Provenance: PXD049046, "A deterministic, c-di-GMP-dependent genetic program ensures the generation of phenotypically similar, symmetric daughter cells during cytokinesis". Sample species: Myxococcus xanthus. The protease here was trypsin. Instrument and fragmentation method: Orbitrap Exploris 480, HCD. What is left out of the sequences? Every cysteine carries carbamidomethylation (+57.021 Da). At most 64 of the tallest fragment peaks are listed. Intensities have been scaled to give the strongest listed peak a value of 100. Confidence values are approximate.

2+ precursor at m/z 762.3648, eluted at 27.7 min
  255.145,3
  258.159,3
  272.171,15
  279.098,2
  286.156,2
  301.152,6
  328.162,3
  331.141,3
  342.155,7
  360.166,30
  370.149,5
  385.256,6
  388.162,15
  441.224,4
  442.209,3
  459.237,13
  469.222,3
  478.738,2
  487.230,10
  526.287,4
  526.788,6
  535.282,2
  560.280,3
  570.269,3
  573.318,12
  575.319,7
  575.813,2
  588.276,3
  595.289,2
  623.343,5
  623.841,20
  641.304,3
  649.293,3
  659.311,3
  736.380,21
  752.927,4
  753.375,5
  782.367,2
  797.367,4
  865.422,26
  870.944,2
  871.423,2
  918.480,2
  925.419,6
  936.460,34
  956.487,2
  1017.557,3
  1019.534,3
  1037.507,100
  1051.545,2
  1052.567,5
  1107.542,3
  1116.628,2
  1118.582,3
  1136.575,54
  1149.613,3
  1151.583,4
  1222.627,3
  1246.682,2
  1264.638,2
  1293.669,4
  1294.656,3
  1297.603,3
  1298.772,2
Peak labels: [(255.145, "y2-NH3"), (258.159, "internal WV-CO"), (272.171, "y2"), (286.156, "internal WV"), (331.141, "internal SGW"), (360.166, "a4"), (370.149, "b4-H2O"), (385.256, "y3"), (388.162, "b4"), (459.237, "a5"), (469.222, "b5-H2O"), (487.230, "b5"), (560.280, "y10-NH3++"), (570.269, "b6-H2O"), (573.318, "y5"), (588.276, "b6"), (641.304, "b7-H2O"), (659.311, "b7"), (736.380, "y6"), (865.422, "y7"), (936.460, "y8"), (1037.507, "y9"), (1136.575, "y10")]
Suggested sequence: GSGWVTAEYGMLPR
Assignment confidence: good, 90%
Competing matches: n/a
PTMs: none; Chemical formula: C68H102N18O20S; Error: -5.8 ppm; Cleavages seen: 8 of 13; Protein's organism: Myxococcus xanthus
Further peaks fit a co-eluting peptide: TQAALLQAMQEYR (2+, m/z 761.89): b3 301.152, y7 925.419, y9 1151.583, y10 1222.627, y11 1293.669